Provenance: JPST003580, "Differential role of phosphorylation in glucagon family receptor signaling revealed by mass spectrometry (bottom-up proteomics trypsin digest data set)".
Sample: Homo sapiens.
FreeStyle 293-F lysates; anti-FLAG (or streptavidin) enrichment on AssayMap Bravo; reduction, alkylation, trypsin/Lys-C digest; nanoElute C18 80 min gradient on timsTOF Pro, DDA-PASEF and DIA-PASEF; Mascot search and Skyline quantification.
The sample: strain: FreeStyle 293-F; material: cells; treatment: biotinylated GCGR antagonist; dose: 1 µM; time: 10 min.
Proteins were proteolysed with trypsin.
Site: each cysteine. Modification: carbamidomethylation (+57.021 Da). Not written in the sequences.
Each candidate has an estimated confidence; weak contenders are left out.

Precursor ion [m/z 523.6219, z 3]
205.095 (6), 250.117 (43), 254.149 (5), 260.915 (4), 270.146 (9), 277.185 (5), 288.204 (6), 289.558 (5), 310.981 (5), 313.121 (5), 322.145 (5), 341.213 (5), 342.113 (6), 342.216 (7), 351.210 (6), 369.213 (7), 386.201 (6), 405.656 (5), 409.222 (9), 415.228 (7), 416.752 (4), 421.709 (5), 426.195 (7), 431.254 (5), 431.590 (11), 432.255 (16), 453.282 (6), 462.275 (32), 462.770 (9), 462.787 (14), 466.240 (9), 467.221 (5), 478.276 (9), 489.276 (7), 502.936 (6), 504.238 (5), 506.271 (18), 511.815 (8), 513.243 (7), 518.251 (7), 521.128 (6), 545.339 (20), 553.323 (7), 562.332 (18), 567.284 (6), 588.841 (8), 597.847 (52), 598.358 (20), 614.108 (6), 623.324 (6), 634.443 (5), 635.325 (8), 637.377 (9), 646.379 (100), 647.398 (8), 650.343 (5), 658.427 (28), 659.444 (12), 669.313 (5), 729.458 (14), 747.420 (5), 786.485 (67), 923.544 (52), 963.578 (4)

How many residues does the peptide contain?
It has 15 residues.

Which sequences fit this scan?
NYPATVHGALLSGLR [secure, 99%]

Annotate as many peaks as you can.
646.379 y13++, 786.485 y8, 597.847 y12++, 923.544 y9, 250.117 a2, 462.275 y9++, 658.427 y6, 545.339 y5, 506.271 PATVH internal, 562.332 y11++, 432.255 y4, 729.458 y7, 409.222 ATVH internal, 270.146 PAT internal, 637.377 y13-H2O++, 511.815 y10++, 588.841 y12-H2O++, 553.323 y11-H2O++, 415.228 y4-NH3, 369.213 PATV internal, 288.204 y2, 431.254 y13+++